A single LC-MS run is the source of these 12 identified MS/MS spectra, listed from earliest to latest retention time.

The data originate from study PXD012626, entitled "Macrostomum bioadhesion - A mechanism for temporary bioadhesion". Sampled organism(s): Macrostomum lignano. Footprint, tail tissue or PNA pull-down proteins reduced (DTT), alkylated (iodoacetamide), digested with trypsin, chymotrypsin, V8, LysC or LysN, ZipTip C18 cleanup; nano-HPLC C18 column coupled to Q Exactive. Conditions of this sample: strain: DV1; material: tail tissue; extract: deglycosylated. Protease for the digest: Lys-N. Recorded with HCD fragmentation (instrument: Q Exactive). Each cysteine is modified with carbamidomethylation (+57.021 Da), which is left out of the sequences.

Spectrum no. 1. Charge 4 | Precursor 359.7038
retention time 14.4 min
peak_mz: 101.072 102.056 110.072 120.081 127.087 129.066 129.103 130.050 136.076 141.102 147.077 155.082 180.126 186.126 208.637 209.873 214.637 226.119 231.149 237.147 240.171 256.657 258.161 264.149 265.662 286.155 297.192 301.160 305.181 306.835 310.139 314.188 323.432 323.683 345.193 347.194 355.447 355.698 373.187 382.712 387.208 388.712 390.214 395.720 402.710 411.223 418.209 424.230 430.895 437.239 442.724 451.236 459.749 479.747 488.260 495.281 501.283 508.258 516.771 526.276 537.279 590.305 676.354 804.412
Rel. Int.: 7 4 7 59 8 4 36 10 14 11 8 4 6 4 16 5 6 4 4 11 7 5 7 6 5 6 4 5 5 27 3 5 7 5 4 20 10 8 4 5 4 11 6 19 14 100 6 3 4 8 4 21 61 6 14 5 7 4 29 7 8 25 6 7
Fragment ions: y(1) +Q 147.077 | y(2) +Y 310.139 | y(4) +AR 537.279 | y(5)^2 +R 347.194 | y(6)^2 +A 382.712 | y(7)^2 +G 411.223 | y(8)^2 +P 459.749 | y(8)^3 306.835 | y(9)^2 +G 488.260 | y(10)^2 +G 516.771 | y(11)^2 +F 590.305 | b(2)^2 +KK 129.103 | b(4)^2 +FG 231.149 | y(1)-H2O 129.066 | y(1)-NH3 130.050 | y(5)-NH3 676.354 | y(7)-NH3 804.412 | y(7)-NH3^2 402.710 | y(8)-NH3^2 451.236 | y(9)-NH3^2 479.747 | y(10)-NH3^2 508.258 | b(2)-NH3 240.171 | b(5)-NH3 501.283 | precursor-NH3^4 355.447 | int. GP-CO 127.087 | int. GP 155.082 | int. PGA 226.119 | int. KFGG 390.214 | imm. Q 101.072 | imm. F 120.081 | imm. Y 136.076 | precursor-NH3^4 iso1 355.698
Hits:
* KKFGGPGARARYQ - 0.99
Bonds covered: 10 of 12; Neutral mass: 1434.786 Da

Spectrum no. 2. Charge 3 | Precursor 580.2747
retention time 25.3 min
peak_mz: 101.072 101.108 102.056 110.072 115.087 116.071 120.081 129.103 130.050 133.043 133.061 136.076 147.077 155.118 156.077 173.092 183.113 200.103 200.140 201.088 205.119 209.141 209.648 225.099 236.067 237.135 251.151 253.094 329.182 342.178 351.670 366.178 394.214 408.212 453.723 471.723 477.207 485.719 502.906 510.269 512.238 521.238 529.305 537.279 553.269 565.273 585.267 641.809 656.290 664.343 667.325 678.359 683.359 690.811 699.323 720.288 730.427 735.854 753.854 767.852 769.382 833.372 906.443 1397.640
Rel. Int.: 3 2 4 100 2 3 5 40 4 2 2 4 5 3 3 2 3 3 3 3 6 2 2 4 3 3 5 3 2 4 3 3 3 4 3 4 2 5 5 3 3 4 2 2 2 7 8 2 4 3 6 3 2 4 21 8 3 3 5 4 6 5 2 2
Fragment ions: y(2) +VS 205.119 | y(3) +H 342.178 | y(7) 769.382 | y(8) +H 906.443 | y(8)^2 453.723 | y(9)^2 +L 510.269 | b(2) +KA 200.140 | b(3) +E 329.182 | b(6) +M(ox)ED 720.288 | b(7) +L 833.372 | b(8)^2 +H 485.719 | b(9)^2 +A 521.238 | b(10)^2 +Q 585.267 | b(11)^2 +L 641.809 | b(12) +D 1397.640 | b(12)^2 699.323 | b(13)^2 +H 767.852 | b(2)-NH3 183.113 | b(6)-CH4SO 656.290 | b(8)-NH3^2 477.207 | b(9)-H2O^2 512.238 | b(12)-NH3^2 690.811 | a(1) 101.108 | int. AE-CO 173.092 | int. AQ 200.103 | int. AE 201.088 | int. HV-CO 209.141 | int. DH-CO 225.099 | int. HV 237.135 | int. LH 251.151 | int. DH 253.094 | int. DLH 366.178 | imm. Q 101.072 | imm. E 102.056 | imm. H 110.072
Hits:
* KAEM(ox)EDLHAQLDHVS - 0.99
Bonds covered: 10 of 14; Neutral mass: 1737.802 Da

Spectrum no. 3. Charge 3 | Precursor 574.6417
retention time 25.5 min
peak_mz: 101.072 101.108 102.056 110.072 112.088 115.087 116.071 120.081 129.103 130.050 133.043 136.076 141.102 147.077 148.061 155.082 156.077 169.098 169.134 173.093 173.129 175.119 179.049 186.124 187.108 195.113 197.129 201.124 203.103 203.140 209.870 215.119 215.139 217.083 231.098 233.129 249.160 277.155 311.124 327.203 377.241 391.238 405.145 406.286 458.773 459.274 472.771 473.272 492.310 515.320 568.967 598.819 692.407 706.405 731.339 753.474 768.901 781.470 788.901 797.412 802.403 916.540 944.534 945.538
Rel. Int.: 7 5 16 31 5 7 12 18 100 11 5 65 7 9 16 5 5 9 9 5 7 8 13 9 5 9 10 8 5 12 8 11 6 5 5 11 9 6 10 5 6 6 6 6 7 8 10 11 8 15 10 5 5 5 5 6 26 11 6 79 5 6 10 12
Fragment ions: y(1) +E 148.061 | y(2) +Y 311.124 | y(13)^2 768.901 | y(14)^2 +G 797.412 | b(2) +KG 186.124 | b(13)^2 706.405 | y(1)-H2O 130.050 | y(14)-NH3^2 788.901 | b(2)-NH3 169.098 | b(11)-NH3^2 598.819 | a(1) 101.108 | precursor-NH3^3 568.967 | imm. E 102.056 | imm. R-NH3 112.088 | imm. Y 136.076
Hits:
* KGPNRNAGYVRVVYE - 0.90
Bonds covered: 4 of 14; Neutral mass: 1720.903 Da

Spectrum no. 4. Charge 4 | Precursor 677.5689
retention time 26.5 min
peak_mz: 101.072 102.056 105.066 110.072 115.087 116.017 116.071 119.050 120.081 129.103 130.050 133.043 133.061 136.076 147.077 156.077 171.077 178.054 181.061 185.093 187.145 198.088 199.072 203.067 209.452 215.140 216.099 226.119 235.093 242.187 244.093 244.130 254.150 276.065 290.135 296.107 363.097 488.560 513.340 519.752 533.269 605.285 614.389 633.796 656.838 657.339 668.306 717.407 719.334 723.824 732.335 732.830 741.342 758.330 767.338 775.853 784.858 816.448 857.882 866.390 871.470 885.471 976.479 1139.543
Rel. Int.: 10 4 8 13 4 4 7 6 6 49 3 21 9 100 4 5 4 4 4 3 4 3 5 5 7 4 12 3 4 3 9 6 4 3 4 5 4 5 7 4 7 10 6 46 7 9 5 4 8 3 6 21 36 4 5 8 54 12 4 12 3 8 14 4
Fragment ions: y(2) +TD 235.093 | y(5) +AAR 533.269 | y(7) +GE 719.334 | y(9)^2 +YR 519.752 | y(11)^2 +GN 605.285 | y(12)^2 +G 633.796 | y(14)^2 +QS 741.342 | y(15)^2 +S 784.858 | y(16)^2 +Y 866.390 | b(2) +KL 242.187 | b(5) +GTL 513.340 | b(6) +T 614.389 | b(8) +SD 816.448 | b(9) +C 976.479 | b(10) +Y 1139.543 | y(13)-H2O^2 668.306 | y(14)-H2O^2 732.335 | y(14)-NH3^2 732.830 | y(15)-H2O^2 775.853 | y(16)-NH3^2 857.882 | int. TL-CO 187.145 | int. SQ-H2O 198.088 | int. SD 203.067 | int. TL 215.140 | int. SQ 216.099 | int. DC 276.065 | int. SDC 363.097 | imm. Q 101.072 | imm. E 102.056 | imm. C(cam) 133.043 | imm. Y 136.076
Hits:
* KLGTLTSDCYSQSGGNYRGEAARTD - 0.99
Bonds covered: 13 of 24; Neutral mass: 2706.246 Da

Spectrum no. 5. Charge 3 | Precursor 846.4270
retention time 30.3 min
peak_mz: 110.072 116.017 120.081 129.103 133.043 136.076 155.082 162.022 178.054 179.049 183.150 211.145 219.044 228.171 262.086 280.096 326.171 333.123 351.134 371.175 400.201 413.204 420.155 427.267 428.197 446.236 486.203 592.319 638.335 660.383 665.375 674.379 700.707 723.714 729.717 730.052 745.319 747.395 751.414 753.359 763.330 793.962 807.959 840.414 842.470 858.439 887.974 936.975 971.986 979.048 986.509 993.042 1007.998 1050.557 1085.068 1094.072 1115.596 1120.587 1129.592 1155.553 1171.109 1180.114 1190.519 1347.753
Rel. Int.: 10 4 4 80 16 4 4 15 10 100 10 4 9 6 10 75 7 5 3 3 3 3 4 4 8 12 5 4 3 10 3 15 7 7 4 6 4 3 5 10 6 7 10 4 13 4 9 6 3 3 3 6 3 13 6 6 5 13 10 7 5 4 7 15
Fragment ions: y(1) +C 179.049 | y(2) +T 280.096 | y(3) +A 351.134 | y(7) 763.330 | y(11) 1190.519 | y(23)^2 1155.553 | b(2) +KV 228.171 | b(5) +GAA 427.267 | b(14) 1347.753 | b(14)^2 674.379 | b(16)^2 +PG 751.414 | b(17)^2 +I 807.959 | b(18)^2 +C 887.974 | b(20)^2 +PL 993.042 | b(21)^2 +D 1050.557 | b(22)^2 +S 1094.072 | b(23)^2 +A 1129.592 | b(24)^2 +T 1180.114 | y(2)-H2O 262.086 | y(3)-H2O 333.123 | y(4)-H2O 420.155 | y(7)-H2O 745.319 | b(2)-NH3 211.145 | b(14)-H2O^2 665.375 | b(22)-H2O^2 1085.068 | b(23)-H2O^2 1120.587 | b(24)-H2O^2 1171.109 | int. PG 155.082 | int. PLD 326.171 | int. ICP 371.175 | int. PLDS 413.204 | int. PGIC 428.197 | int. CPLD 486.203 | int. PGICPL 638.335 | imm. H 110.072 | imm. C(cam) 133.043
Hits:
* KVGAAPARTTGLSHPGICPLDSATC - 0.90
Bonds covered: 11 of 24; Neutral mass: 2536.259 Da

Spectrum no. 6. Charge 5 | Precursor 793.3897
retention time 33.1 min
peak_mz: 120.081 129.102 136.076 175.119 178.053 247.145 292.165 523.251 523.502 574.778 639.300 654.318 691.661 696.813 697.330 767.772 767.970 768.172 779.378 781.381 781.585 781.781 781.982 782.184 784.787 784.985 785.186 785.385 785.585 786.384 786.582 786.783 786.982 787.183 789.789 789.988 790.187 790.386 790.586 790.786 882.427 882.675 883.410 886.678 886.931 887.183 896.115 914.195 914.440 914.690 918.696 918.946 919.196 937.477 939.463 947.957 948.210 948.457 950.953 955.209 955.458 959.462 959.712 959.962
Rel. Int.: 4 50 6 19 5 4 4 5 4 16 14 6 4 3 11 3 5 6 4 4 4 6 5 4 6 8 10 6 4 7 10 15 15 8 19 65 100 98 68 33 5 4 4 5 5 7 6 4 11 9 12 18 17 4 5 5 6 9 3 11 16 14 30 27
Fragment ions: y(1) +R 175.119 | y(10)^2 574.778 | y(11)^2 +E 639.300 | y(12)^2 +D 696.813 | y(16)^3 654.318 | y(17)^3 +E 697.330 | y(22)^3 883.410 | y(31)^5 767.772 | b(2) +KY 292.165 | b(15)^2 937.477 | b(21)^3 896.115 | precursor-H2O^5 789.789 | precursor-NH3^5 789.988 | imm. Y 136.076 | y(31)^5 iso1 767.970 | y(31)^5 iso2 768.172 | precursor-NH3^5 iso1 790.187 | precursor-NH3^5 iso2 790.386 | precursor-NH3^5 iso3 790.586
Hits:
* KYQQQLREIQSQVEDEQRQRDEAREQAMSAER - 0.90
Bonds covered: 9 of 31; Neutral mass: 3961.912 Da

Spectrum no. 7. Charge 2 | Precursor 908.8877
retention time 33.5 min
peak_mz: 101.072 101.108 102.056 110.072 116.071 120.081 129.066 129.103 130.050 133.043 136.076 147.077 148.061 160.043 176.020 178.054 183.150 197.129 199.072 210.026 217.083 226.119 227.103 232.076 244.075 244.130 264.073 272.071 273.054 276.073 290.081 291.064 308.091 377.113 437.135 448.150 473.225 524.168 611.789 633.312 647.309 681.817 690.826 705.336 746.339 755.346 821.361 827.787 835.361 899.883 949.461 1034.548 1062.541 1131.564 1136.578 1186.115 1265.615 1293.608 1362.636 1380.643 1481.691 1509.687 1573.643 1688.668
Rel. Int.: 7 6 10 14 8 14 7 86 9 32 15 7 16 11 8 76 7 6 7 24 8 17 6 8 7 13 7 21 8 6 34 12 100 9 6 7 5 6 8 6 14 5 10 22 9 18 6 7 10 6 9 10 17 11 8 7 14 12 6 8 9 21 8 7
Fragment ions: y(1) +E 148.061 | y(2) +C 308.091 | y(3) +E 437.135 | y(4) +S 524.168 | y(13) 1573.643 | y(14) +D 1688.668 | b(2) +KD 244.130 | b(6) 705.336 | b(8) +PF 949.461 | b(9) +L 1062.541 | b(10)^2 +C 611.789 | b(11) +A 1293.608 | b(11)^2 647.309 | b(12) +S 1380.643 | b(12)^2 690.826 | b(13) +E 1509.687 | b(13)^2 755.346 | b(14)^2 +C 835.361 | y(1)-H2O 130.050 | y(2)-H2O 290.081 | b(2)-H2O 226.119 | b(2)-NH3 227.103 | b(12)-H2O 1362.636 | b(12)-H2O^2 681.817 | b(13)-H2O^2 746.339 | a(1) 101.108 | a(9) 1034.548 | a(11) 1265.615 | a(13) 1481.691 | precursor-H2O^2 899.883 | int. SE-H2O 199.072 | int. SE 217.083 | int. CA 232.076 | int. SEC 377.113 | int. CASE 448.150 | imm. E 102.056 | imm. F 120.081 | imm. C(cam) 133.043
Hits:
* KDSSMRPFLCASECE - 0.99
Bonds covered: 10 of 14; Protein: WSC domain-containing protein (BOX15_Mlig001771g1, A0A267GHV5); Organism: Macrostomum lignano; Neutral mass: 1815.761 Da

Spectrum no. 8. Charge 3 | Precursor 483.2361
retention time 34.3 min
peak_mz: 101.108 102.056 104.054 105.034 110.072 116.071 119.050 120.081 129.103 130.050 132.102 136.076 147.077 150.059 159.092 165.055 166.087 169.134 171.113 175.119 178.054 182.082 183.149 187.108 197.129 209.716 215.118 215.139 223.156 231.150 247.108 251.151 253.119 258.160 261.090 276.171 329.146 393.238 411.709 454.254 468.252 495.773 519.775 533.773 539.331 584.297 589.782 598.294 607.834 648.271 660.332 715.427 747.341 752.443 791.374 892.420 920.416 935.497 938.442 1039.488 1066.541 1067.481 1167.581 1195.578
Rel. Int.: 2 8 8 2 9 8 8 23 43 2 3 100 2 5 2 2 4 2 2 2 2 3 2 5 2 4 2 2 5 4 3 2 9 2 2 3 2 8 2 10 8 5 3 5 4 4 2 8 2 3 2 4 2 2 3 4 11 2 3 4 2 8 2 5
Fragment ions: y(2) +YA 253.119 | b(2) +KF 276.171 | b(7)^2 411.709 | b(8) +I 935.497 | b(8)^2 468.252 | b(9) +M 1066.541 | b(9)^2 533.773 | b(10) +E 1195.578 | b(10)^2 598.294 | y(9)-H2O 1067.481 | b(2)-H2O 258.160 | b(10)-NH3^2 589.782 | a(1) 101.108 | a(10) 1167.581 | int. TI-H2O 197.129 | int. TI 215.139 | int. ME 261.090 | imm. E 102.056 | imm. M 104.054 | imm. F 120.081 | imm. Y 136.076
Hits:
* KFSSDRTIMEYA - 0.90
Bonds covered: 5 of 11; Neutral mass: 1446.686 Da

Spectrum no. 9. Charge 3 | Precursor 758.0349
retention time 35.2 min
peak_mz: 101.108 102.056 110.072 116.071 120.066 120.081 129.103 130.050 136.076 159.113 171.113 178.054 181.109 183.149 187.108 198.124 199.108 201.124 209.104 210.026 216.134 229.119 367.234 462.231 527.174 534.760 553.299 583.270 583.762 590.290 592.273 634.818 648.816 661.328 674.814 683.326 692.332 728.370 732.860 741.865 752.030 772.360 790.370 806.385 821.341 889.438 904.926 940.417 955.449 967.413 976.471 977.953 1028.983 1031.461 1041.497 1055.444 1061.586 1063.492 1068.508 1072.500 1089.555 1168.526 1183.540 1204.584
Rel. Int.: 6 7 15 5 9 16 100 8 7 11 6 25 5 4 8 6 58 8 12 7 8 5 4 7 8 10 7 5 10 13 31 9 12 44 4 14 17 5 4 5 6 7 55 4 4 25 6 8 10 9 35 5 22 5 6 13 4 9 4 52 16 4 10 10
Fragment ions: y(1) +T 120.066 | y(4) +RDA 462.231 | y(5) +Q 590.290 | y(6) +A 661.328 | y(7) +E 790.370 | y(8) +V 889.438 | y(9) +S 976.471 | y(10) +L 1089.555 | y(11) +D 1204.584 | y(16)^2 904.926 | y(17)^2 +T 955.449 | y(18)^2 +F 1028.983 | y(19)^2 +S 1072.500 | b(2) +KS 216.134 | b(9) 1068.508 | b(9)^2 534.760 | b(10) +D 1183.540 | b(10)^2 592.273 | b(11)^2 +L 648.816 | b(12)^2 +S 692.332 | b(13)^2 +V 741.865 | b(14)^2 +E 806.385 | b(18)^2 1041.497 | y(1)-H2O 102.056 | y(7)-H2O 772.360 | y(19)-H2O^2 1063.492 | b(2)-H2O 198.124 | b(2)-NH3 199.108 | b(10)-H2O^2 583.270 | b(10)-NH3^2 583.762 | b(12)-H2O^2 683.326 | b(13)-H2O^2 732.860 | a(1) 101.108 | precursor-H2O^3 752.030 | int. SV-CO 159.113 | int. SV 187.108 | int. LS 201.124 | int. DL 229.119 | imm. F 120.081
Hits:
* KSFTGREFDDLSVEAQRDAT - 0.99
Bonds covered: 14 of 19; Neutral mass: 2271.083 Da

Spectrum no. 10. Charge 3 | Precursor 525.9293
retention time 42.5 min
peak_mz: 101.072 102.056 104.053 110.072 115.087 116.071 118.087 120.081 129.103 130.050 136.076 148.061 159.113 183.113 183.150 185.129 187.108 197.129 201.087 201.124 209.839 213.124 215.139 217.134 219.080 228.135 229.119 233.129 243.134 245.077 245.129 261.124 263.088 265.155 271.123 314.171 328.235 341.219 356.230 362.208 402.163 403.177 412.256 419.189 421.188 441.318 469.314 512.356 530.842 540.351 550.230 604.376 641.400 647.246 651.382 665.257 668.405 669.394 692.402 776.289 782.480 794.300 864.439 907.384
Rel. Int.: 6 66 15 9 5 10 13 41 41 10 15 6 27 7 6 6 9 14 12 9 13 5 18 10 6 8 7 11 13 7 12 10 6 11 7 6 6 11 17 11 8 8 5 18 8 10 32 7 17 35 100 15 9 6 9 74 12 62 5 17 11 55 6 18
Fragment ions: y(1) +E 148.061 | y(2) +D 263.088 | y(3) +R 419.189 | y(4) +M 550.230 | y(5) +D 665.257 | y(6) +E 794.300 | y(7) +L 907.384 | b(4) 356.230 | b(5) +L 469.314 | b(6) +A 540.351 | b(7) +E 669.394 | b(8) +L 782.480 | y(1)-H2O 130.050 | y(2)-H2O 245.077 | y(3)-NH3 402.163 | y(5)-H2O 647.246 | y(6)-H2O 776.289 | b(2)-NH3 183.113 | b(7)-H2O 651.382 | a(4) 328.235 | a(5) 441.318 | a(6) 512.356 | a(7) 641.400 | int. LA 185.129 | int. AE 201.087 | int. EL-CO 215.139 | int. AGV 228.135 | int. EL 243.134 | int. LAE 314.171 | int. AGVL 341.219 | int. DMR 403.177 | imm. E 102.056 | imm. M 104.053
Hits:
* KAGVLAELEDMRDE - 0.99
Bonds covered: 10 of 13; Neutral mass: 1574.766 Da

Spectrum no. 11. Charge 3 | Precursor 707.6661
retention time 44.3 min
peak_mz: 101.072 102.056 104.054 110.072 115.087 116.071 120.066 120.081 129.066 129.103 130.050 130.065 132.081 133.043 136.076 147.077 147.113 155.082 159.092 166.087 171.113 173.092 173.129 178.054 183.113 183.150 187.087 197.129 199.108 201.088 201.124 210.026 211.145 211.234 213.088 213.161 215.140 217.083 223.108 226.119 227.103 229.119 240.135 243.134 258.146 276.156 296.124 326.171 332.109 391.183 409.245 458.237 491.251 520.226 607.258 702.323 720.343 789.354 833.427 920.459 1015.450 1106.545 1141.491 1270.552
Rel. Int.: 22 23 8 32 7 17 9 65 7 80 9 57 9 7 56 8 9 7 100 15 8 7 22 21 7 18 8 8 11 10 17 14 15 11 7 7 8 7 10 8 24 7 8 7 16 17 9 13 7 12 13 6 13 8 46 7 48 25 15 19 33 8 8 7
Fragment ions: y(1) +K 147.113 | y(2) +E 276.156 | y(3) +D 391.183 | y(4) +E 520.226 | y(5) +S 607.258 | y(6) +L 720.343 | y(7) +I 833.427 | y(8) +S 920.459 | y(9) +W 1106.545 | b(7) 702.323 | b(8) +S 789.354 | b(10) +PE 1015.450 | y(1)-H2O 129.103 | y(2)-H2O 258.146 | b(3)-NH3 240.135 | b(12)-H2O 1270.552 | int. SED 332.109 | imm. E 102.056 | imm. W 159.092
Hits:
* KGAWGDSSPEWSILSEDEK - 0.99
Bonds covered: 11 of 18; Neutral mass: 2119.976 Da

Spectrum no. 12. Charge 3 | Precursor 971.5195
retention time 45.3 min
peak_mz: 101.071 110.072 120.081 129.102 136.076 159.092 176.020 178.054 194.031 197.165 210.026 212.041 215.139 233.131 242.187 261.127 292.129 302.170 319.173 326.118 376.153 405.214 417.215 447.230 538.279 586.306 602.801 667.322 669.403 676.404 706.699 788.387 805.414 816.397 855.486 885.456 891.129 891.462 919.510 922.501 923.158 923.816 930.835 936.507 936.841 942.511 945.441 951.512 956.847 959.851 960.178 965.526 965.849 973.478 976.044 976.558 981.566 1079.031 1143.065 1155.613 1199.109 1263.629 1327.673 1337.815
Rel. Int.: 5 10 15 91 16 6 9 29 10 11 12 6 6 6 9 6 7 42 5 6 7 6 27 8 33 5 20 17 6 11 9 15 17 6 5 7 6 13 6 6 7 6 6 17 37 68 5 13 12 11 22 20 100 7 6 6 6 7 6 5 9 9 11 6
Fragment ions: y(3) +GRS 319.173 | y(4) +Q 447.230 | y(5)^2 +R 302.170 | y(7)^2 +TE 417.215 | y(9)^2 +LE 538.279 | y(10)^2 +E 602.801 | y(11)^2 +E 667.322 | y(13)^2 +LE 788.387 | y(16)^2 +IQE 973.478 | y(22)^3 891.129 | b(2) +KI 242.187 | b(11)^2 669.403 | b(15)^2 919.510 | b(16)^2 +L 976.044 | b(19)^2 +ETE 1155.613 | y(5)-NH3 586.306 | y(7)-NH3 816.397 | y(8)-NH3 945.441 | y(20)-NH3^2 1199.109 | y(21)-NH3^2 1263.629 | y(22)-NH3^2 1327.673 | precursor-NH3^3 965.849 | imm. Q 101.071 | y(22)^3 iso1 891.462
Hits:
* KIKELQARIQELEEELETERQGRS - 0.90
Bonds covered: 11 of 23; Neutral mass: 2911.537 Da